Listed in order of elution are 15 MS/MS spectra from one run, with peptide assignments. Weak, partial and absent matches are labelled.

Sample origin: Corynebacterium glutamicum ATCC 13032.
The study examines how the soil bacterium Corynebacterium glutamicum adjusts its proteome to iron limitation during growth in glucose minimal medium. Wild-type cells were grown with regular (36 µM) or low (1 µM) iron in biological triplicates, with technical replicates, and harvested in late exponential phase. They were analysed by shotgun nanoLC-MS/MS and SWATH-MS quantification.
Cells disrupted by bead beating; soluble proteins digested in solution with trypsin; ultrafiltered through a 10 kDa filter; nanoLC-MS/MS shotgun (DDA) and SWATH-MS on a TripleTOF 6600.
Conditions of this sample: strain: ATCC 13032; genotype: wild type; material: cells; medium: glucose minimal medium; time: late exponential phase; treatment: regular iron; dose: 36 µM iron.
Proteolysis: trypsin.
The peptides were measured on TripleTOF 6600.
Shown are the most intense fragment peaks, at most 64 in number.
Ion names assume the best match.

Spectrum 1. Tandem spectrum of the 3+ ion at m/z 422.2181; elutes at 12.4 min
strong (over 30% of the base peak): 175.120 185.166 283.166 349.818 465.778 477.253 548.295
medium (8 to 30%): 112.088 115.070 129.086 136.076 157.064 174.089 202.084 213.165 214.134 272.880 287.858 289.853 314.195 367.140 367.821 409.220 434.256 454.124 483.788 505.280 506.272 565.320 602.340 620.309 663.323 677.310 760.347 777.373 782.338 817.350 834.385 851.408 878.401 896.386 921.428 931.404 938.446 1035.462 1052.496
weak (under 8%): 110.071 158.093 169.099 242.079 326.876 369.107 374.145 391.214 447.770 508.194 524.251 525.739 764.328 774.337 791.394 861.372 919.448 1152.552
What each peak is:
175.120 y1 +R
565.320 y4 +AYR
283.166 y4++
851.408 y7 +GND
938.446 y8 +S
1052.496 y9 +N
158.093 y1-NH3
314.195 y2-NH3
477.253 y3-NH3
548.295 y4-NH3
663.323 y5-NH3
777.373 y6-NH3
834.385 y7-NH3
921.428 y8-NH3
1035.462 y9-NH3
185.166 a2
174.089 int(NS-CO)
202.084 int(NS)
112.088 Imm-R-NH3
136.076 Imm-Y
Possible peptides:
- LVNSGNDAYRR, very high, 99%

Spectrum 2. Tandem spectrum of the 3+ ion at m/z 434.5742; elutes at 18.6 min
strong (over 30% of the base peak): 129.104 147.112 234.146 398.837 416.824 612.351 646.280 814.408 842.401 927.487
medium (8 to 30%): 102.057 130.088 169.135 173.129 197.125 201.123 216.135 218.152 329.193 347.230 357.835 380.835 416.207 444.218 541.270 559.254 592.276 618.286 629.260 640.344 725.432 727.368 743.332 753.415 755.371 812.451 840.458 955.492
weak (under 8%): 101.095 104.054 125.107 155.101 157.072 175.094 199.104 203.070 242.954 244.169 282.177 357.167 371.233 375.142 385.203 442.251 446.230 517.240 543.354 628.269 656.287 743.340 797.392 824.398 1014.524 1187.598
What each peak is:
147.112 y1 +K
234.146 y2 +S
347.230 y3 +I
543.354 y5 +PV
201.123 b2 +LS
955.492 b9
129.104 y1-H2O
130.088 y1-NH3
216.135 y2-H2O
173.129 a2
927.487 a9
Possible peptides:
- LSDGRTEPVISK, high, 90%

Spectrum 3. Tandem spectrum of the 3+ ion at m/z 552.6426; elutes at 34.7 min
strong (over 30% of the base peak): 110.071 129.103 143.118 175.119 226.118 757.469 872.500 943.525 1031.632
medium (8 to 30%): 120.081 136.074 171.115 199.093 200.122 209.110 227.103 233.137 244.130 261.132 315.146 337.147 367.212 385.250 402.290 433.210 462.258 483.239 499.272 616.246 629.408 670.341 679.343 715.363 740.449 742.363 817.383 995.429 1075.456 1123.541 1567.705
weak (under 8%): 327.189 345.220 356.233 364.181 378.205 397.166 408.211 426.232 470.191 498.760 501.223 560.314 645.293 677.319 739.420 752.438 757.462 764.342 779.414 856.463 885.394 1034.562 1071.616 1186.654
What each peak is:
175.119 y1 +R
402.290 y3 +KV
629.408 y5 +IN
757.469 y6 +Q
872.500 y7 +D
943.525 y8 +A
1071.616 y9 +K
1186.654 y10 +D
171.115 b2 +GL
385.250 y3-NH3
740.449 y6-NH3
1123.541 b11-NH3
143.118 a2
Possible peptides:
- GLLGEDKADQINKVR, very high, 99%

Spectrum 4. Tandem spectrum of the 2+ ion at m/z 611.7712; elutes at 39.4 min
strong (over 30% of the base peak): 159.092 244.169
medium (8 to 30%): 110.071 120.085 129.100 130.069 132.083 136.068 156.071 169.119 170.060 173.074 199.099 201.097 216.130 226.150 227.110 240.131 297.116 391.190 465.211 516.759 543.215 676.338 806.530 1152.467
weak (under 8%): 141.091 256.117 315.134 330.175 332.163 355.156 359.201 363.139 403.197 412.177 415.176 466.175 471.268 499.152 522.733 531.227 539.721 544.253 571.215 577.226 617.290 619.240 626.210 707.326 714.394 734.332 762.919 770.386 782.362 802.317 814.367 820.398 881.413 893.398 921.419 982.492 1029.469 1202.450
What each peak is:
244.169 y2 +PK
820.398 y8
129.100 y1-H2O
617.290 y5-H2O
159.092 Imm-W
Possible peptides:
- WSEGGAEDFPK, low, 60%

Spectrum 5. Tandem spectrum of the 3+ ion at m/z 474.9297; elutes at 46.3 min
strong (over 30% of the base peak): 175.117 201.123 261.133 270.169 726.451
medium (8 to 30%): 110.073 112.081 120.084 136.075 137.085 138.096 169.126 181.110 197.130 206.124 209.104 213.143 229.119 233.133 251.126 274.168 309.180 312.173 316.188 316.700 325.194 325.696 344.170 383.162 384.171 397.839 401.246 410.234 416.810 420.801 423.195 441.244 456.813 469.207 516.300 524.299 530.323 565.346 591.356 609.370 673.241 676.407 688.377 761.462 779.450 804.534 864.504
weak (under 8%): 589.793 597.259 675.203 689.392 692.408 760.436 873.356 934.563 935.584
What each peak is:
175.117 y1 +R
530.323 y4 +LLE
726.451 y6 +PV
934.563 y8 +AH
229.119 b2 +VE
201.123 a2
110.073 Imm-H
136.075 Imm-Y
Possible peptides:
- VEPYAHPVLLER, high, 90%

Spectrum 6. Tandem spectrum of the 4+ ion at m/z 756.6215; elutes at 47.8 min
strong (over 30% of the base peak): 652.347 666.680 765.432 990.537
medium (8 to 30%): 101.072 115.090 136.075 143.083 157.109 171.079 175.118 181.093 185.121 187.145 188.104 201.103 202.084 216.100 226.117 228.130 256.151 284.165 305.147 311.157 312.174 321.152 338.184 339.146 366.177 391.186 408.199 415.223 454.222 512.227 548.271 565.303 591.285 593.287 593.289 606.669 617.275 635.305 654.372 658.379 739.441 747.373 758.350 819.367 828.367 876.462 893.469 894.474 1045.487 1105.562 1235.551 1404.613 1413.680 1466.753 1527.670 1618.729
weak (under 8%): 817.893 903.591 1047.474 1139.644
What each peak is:
175.118 y1 +R
338.184 y2 +Y
565.303 y4 +NI
652.347 y5 +S
765.432 y6 +L
893.469 y7 +Q
990.537 y8 +P
1105.562 y9 +D
216.100 b2 +NT
817.893 b14++
157.109 y1-H2O
321.152 y2-NH3
635.305 y5-NH3
876.462 y7-NH3
188.104 a2
202.084 int(SN)
226.117 int(PQ)
101.072 Imm-Q
136.075 Imm-Y
Possible peptides:
- NTISNYERNENNKGNAVDPQLSNIYR, high, 90%

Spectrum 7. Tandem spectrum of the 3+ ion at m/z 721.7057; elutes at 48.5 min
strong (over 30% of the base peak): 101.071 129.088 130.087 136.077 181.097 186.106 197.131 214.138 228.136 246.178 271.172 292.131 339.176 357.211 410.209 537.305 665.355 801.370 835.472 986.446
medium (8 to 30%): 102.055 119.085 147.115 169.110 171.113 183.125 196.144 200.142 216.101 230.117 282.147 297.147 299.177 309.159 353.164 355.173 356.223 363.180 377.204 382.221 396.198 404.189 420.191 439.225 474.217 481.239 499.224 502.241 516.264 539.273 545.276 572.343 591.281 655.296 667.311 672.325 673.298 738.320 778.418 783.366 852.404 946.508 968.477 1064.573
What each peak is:
147.115 y1 +K
246.178 y2 +V
537.305 y4 +YQ
665.355 y6 +GA
835.472 y8 +GI
1064.573 y10 +TQ
200.142 b2 +KA
672.325 b7
801.370 b8 +E
986.446 b11 +AGG
130.087 y1-NH3
357.211 y3-NH3
946.508 y9-NH3
655.296 b7-NH3
783.366 b8-H2O
228.136 int(GGI)
101.071 Imm-Q
102.055 Imm-E
136.077 Imm-Y
Possible peptides:
- KANVGSDEAGGITQGIGAYQVK, high, 90%

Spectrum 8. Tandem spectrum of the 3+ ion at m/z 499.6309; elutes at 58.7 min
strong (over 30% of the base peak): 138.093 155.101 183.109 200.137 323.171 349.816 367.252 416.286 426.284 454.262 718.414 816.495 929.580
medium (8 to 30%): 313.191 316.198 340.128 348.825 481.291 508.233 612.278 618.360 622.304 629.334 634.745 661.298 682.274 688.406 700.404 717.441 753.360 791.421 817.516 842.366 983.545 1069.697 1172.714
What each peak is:
618.360 y5
816.495 y7 +VV
929.580 y8 +I
1172.714 y11 +GSV
700.404 y6-NH3
200.137 a2
Possible peptides:
- NLPGSVIVVSDRIK, high, 90%

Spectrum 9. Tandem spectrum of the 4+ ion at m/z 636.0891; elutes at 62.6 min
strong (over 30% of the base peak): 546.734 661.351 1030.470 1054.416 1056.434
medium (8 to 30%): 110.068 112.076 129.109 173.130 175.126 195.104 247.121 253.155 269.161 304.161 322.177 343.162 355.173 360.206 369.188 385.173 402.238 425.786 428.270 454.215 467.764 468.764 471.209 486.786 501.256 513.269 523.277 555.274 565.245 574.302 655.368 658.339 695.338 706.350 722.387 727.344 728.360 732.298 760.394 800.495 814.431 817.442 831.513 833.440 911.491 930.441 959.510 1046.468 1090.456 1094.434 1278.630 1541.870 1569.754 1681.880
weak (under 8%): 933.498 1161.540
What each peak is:
574.302 y5
760.394 y7 +VS
486.786 y9++ +LV
513.269 b4
1030.470 b9
727.344 b13-NH3++
833.440 b15-NH3++
Possible peptides:
- IRQDSTVDDNRGLVLVVSGDNLR, low, 60%

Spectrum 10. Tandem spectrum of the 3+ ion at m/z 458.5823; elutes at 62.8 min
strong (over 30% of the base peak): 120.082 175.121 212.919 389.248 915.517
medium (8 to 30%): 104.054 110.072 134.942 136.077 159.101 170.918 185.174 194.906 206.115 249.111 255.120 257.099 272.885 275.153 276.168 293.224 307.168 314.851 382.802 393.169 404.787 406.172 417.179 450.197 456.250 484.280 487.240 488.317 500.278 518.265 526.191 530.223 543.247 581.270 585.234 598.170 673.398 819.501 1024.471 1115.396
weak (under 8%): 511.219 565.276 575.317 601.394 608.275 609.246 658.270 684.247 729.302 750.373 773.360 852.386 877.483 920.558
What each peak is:
175.121 y1 +R
276.168 y2 +T
389.248 y3 +L
488.317 y4 +V
601.394 y5 +L
819.501 y7 +AF
920.558 y8 +T
609.246 b6-NH3
104.054 Imm-M
110.072 Imm-H
120.082 Imm-F
Possible peptides:
- MNAHTAFLVLTR, very high, 99%

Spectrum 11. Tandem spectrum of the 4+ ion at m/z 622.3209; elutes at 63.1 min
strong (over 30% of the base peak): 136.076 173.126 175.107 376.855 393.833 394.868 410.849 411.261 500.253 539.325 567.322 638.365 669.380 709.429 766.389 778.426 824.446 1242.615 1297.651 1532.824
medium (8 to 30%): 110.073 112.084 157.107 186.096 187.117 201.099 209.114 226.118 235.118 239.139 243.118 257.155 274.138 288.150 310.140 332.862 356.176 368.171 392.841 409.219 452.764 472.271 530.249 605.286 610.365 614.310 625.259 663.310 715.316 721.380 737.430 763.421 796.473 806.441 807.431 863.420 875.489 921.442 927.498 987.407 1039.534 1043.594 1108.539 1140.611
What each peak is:
409.219 y3 +YAR
669.380 y5 +FI
1297.651 y10
766.389 y12++ +PH
567.322 b5
638.365 b6 +A
737.430 b7 +V
1039.534 b18++
157.107 y1-H2O
1108.539 y19-NH3++
806.441 b8-H2O
807.431 b8-NH3
610.365 a6
110.073 Imm-H
136.076 Imm-Y
Possible peptides:
- RPIAEAVSMPHEEVRDFIYAR, high, 90%

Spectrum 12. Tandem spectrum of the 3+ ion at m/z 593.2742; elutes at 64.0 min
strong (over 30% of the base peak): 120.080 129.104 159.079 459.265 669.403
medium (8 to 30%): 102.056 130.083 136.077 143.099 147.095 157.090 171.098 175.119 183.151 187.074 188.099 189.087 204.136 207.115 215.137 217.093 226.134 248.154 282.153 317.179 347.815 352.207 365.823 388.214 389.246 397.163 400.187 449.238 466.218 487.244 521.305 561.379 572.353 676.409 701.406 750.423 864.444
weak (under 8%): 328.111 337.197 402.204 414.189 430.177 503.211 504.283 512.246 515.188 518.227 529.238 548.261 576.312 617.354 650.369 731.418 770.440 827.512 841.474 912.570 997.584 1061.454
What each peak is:
175.119 y1 +R
459.265 y5
572.353 y6 +I
669.403 y7 +P
770.440 y8 +T
102.056 Imm-E
Possible peptides:
- MEDTTWEDTPIAAAAR, high, 90%

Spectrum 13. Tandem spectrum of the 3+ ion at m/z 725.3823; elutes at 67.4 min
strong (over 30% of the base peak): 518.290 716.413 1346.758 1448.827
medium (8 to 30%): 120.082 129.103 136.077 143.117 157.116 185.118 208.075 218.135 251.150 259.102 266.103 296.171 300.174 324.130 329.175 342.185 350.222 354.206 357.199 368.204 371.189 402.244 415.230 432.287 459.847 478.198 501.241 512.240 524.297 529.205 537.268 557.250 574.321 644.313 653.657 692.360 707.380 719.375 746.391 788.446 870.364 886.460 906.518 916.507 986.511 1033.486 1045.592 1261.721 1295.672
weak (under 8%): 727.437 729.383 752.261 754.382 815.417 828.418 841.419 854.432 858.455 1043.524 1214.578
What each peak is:
432.287 y4
788.446 y8
1045.592 y11 +SGL
251.150 b2 +LH
350.222 b3 +V
524.297 b5 +SS
815.417 b7 +YQ
886.460 b8 +A
729.383 b15++
129.103 y1-H2O
858.455 a8
719.375 prec-H2O+++
136.077 Imm-Y
Possible peptides:
- LHVSSYQAVSGSGLAGVETLAK, high, 90%

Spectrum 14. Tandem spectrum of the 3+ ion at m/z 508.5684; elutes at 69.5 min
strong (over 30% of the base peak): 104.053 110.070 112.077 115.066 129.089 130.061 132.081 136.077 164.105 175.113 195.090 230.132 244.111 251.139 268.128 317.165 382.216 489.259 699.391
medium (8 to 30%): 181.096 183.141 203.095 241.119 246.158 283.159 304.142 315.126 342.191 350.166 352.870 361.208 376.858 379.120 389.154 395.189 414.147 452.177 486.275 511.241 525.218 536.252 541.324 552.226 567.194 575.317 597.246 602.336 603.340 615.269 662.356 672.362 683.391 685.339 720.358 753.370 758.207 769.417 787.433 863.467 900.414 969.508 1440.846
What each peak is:
246.158 y2 +AR
489.259 y4 +GW
602.336 y5 +L
699.391 y6 +P
389.154 b4
115.066 y2-NH3++
104.053 Imm-M
136.077 Imm-Y
Possible peptides:
- MAADYASDPLGWAR, high, 90%

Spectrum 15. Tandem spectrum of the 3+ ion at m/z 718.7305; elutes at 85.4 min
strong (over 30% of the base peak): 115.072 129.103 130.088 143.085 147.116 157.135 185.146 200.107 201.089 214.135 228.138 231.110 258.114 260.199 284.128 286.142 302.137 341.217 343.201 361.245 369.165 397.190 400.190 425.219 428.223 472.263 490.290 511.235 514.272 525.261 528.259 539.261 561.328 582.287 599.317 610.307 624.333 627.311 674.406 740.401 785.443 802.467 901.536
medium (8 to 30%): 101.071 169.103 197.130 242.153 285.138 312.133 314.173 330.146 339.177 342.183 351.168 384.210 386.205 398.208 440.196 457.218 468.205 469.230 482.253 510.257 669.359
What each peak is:
260.199 y2 +LK
361.245 y3 +T
490.290 y4 +E
561.328 y5 +A
674.406 y6 +I
802.467 y7 +Q
901.536 y8 +V
342.183 b4
627.311 b7 +EGV
740.401 b8 +I
129.103 y1-H2O
130.088 y1-NH3
785.443 y7-NH3
599.317 a7
242.153 int(IAG)
286.142 int(EGV)
302.137 int(AET)
314.173 int(IAE)
341.217 int(LVQ)
101.071 Imm-Q
Possible peptides:
- AAAQEGVIAGGGSALVQIAETLK, high, 90%